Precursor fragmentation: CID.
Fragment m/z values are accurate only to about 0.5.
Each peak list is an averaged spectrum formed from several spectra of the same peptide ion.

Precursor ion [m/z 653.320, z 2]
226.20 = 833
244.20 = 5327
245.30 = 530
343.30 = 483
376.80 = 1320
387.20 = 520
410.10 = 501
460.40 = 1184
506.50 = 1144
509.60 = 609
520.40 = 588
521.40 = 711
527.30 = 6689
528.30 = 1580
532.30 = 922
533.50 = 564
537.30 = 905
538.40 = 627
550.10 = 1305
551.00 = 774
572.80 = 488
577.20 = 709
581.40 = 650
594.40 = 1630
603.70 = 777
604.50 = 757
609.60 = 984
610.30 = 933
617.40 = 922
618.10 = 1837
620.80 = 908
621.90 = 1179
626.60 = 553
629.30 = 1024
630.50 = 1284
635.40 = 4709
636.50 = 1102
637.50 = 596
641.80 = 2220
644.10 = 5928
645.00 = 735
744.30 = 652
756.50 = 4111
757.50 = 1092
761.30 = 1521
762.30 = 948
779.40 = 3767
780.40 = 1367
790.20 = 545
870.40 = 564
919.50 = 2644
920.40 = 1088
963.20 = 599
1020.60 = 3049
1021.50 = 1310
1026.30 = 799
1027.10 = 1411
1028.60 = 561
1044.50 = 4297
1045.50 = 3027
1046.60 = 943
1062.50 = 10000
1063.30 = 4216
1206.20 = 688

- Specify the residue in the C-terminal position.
  Lysine [K].

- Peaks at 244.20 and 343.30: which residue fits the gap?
  For a gap of 99.10, the match is valine (V), with residue mass 99.07.

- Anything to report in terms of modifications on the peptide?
  Modifications to report: none.

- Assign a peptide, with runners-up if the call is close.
  VGETYNDPSVPK
Certainty: 0.99

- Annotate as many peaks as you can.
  [(226.20, "y2-H2O"), (244.20, "y2"), (343.30, "y3"), (387.20, "b4"), (460.40, "y8²⁺"), (527.30, "y5"), (528.30, "y5 isotope"), (532.30, "b5-H2O"), (644.10, "p-H2O²⁺"), (756.50, "y7"), (757.50, "y7 isotope"), (761.30, "b7-H2O"), (779.40, "b7"), (780.40, "b7 isotope"), (919.50, "y8"), (920.40, "y8 isotope"), (1020.60, "y9"), (1021.50, "y9 isotope"), (1044.50, "b10-H2O"), (1045.50, "b10-H2O isotope"), (1062.50, "b10"), (1063.30, "b10 isotope")]